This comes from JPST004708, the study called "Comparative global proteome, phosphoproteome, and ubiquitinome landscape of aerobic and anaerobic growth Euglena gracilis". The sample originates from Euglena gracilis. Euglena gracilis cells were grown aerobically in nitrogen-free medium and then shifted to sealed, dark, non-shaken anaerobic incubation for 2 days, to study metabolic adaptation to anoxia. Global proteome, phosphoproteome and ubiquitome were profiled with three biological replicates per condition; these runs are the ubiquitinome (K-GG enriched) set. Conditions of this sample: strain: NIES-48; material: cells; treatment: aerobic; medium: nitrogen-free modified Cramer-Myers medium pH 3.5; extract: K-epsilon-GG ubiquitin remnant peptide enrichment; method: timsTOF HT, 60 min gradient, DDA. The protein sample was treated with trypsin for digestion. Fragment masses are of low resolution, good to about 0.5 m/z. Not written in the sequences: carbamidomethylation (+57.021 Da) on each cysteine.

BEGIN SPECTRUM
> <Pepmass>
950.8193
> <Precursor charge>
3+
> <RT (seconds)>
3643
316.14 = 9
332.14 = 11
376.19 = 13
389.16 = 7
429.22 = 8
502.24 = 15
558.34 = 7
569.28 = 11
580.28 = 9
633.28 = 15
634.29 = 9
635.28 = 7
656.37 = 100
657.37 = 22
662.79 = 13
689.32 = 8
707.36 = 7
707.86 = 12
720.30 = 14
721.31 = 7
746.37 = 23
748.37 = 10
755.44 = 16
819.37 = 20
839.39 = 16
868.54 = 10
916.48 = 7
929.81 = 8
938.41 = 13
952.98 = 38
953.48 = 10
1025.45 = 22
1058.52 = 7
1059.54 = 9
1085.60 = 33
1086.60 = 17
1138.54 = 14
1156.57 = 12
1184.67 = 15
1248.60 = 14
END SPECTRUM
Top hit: VFSAHFGQLAIIEIWLSGM[+15.9949]FFHGAR (very likely, 90%)
Backbone bonds with an ion: 9 of 24
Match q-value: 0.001
Protein match: Photosystem I P700 chlorophyll a apoprotein A1 (psaA, P19430)
Neutral mass: 2849.436 Da
Matched peaks: 746.37 b7, 1025.45 y9, 1138.54 y10, 662.79 y11(2+), 938.41 y8, 707.86 b13(2+), 569.28 y5-H2O, 1059.54 b19(2+), 316.14 b3-H2O, 689.32 b6, 1058.52 b10